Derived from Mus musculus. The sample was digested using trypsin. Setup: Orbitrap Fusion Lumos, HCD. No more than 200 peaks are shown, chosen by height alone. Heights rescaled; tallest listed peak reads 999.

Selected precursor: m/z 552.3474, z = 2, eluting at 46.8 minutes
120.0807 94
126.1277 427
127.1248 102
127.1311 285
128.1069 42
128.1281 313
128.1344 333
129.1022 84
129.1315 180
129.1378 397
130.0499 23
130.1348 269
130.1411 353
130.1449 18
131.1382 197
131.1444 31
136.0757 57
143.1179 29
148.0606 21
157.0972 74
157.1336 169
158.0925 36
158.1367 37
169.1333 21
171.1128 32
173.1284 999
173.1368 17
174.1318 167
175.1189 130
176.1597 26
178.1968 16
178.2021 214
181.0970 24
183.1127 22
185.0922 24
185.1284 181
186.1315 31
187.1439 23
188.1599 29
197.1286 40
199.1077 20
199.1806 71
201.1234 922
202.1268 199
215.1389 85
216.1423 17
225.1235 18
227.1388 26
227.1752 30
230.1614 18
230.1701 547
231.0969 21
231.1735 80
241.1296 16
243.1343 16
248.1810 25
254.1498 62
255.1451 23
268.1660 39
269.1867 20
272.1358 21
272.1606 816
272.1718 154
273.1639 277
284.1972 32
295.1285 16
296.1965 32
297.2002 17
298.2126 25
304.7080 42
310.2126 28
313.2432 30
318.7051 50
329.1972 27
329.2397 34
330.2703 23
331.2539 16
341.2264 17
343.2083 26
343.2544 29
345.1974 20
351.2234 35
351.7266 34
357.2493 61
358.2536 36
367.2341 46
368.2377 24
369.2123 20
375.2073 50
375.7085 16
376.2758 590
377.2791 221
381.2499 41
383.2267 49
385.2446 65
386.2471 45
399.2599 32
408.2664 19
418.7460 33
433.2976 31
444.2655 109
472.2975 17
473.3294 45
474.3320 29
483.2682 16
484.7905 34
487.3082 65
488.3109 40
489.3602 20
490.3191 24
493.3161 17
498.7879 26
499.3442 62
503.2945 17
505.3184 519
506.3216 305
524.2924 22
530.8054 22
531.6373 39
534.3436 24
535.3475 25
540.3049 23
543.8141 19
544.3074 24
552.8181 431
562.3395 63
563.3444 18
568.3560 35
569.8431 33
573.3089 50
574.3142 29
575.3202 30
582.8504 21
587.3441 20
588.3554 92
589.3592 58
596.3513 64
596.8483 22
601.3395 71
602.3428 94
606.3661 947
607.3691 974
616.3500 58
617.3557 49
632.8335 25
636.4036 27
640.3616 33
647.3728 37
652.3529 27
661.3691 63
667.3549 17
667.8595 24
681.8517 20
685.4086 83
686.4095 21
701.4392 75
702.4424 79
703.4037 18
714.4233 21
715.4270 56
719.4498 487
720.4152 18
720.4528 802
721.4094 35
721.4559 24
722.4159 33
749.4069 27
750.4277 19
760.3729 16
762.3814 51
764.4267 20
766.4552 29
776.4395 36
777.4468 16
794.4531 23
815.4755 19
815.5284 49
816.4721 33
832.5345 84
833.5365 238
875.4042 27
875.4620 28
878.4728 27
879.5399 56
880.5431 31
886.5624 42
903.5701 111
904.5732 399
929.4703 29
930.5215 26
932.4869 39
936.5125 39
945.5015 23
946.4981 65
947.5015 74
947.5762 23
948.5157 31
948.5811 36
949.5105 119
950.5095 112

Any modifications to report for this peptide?
Yes, record a TMT 6/10/11-plex tag on K8.

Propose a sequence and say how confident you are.
TVALLTEK(tmt)
Reliability: confident
Runners-up: none close

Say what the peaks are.
376.28 y_1 | 505.32 y_2 | 606.37 y_3 | 719.45 y_4 | 832.53 y_5 | 903.57 y_6 | 201.12 b_2 | 272.16 b_3 | 385.24 b_4 | 487.31 y_2-18 | 588.36 y_3-18 | 701.44 y_4-18 | 351.22 y_4-18^2 | 183.11 b_2-18 | 254.15 b_3-18 | 367.23 b_4-18 | 173.13 a_2 | 357.25 a_4 | 143.12 int VA-28 | 157.13 int AL-28 | 171.11 int VA | 185.13 int AL | 187.14 int LT-28 | 197.13 int LT-18 | 199.18 int LL-28 | 215.14 int LT | 227.18 int LL | 231.10 int TE | 284.20 int VAL | 298.21 int ALL | 399.26 int ALLT | 230.17 tag ion | 126.13 reporter | 127.12 reporter | 127.13 reporter | 128.13 reporter | 128.13 reporter | 129.13 reporter | 129.14 reporter | 130.13 reporter | 130.14 reporter | 130.14 reporter | 131.14 reporter | 131.14 reporter | 158.14 int AL-28 13C | 174.13 a_2 13C | 186.13 int AL 13C | 202.13 b_2 13C | 216.14 int LT 13C | 231.17 tag ion 13C | 273.16 b_3 13C | 368.24 b_4-18 13C | 377.28 y_1 13C | 488.31 y_2-18 13C | 506.32 y_2 13C | 589.36 y_3-18 13C

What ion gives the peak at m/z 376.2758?
m/z: 376.2758 | Ion: y_1 | Description: the last residue (K), charge 1+

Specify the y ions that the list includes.
y1, y2, y3, y4, y5 and y6.

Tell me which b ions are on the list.
b2, b3 and b4.